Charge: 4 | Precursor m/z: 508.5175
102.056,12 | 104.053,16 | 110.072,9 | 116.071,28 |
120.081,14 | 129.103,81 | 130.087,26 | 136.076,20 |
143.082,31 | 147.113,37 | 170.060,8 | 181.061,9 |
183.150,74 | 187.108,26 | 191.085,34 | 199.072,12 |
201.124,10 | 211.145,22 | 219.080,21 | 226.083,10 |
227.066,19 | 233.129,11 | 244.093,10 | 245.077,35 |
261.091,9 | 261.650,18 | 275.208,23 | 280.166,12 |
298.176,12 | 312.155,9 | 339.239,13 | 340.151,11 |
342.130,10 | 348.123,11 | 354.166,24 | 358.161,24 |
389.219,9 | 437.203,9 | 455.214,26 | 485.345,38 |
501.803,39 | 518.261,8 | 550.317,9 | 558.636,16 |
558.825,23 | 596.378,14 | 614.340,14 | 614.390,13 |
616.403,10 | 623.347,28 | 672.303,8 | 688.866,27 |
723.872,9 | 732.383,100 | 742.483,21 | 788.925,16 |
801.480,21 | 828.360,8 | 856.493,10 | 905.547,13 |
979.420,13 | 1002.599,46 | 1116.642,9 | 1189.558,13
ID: EDLPISMENPYKEPLKK
Confidence: very high, 99%
Modified residues: none; Elemental formula: C91H147N21O29S; Matched intensity: 78%; Protein match: Small ribosomal subunit protein bS18m (MRPS18C, Q9Y3D5); Location: 48-64; Protein's organism: Homo sapiens; Measured neutral mass: 2030.041 Da; Order taken from the database: E1-D2, P14-L15
Marked peaks:
- 102.056: a1
- 104.053: immonium M
- 129.103: y1-H2O
- 130.087: y1-NH3
- 136.076: immonium Y
- 147.113: y1
- 183.150: int. LP-CO
- 191.085: int. SM-CO
- 201.124: int. IS
- 211.145: int. LP
- 219.080: int. SM
- 226.083: int. EN-H2O
- 227.066: b2-H2O
- 244.093: int. EN
- 245.077: b2
- 261.091: int. ME
- 275.208: y2
- 280.166: int. PIS-H2O
- 298.176: int. PIS
- 339.239: int. PLK
- 340.151: b3-H2O
- 348.123: int. SME
- 358.161: b3
- 389.219: int. PYK
- 437.203: b4-H2O
- 455.214: b4
- 485.345: y4
- 501.803: y8(2+)
- 518.261: int. PYKE
- 550.317: y9-NH3(2+)
- 558.636: y14(3+)
- 558.825: y9(2+)
- 596.378: y5-H2O
- 614.340: y10-H2O(2+)
- 614.390: y5
- 623.347: y10(2+)
- 672.303: int. PISMEN
- 688.866: y11(2+)
- 723.872: y12-NH3(2+)
- 732.383: y12(2+)
- 742.483: y6
- 788.925: y13(2+)
- 905.547: y7
- 1002.599: y8
- 1116.642: y9

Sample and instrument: Organism of origin: Homo sapiens. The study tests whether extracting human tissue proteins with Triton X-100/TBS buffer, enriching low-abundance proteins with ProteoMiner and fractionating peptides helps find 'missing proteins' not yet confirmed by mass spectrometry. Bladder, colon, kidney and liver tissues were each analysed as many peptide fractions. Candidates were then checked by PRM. Conditions of this sample: material: bladder tissue; method: LC-MS/MS, Q Exactive HF. Which fragmentation method? HCD.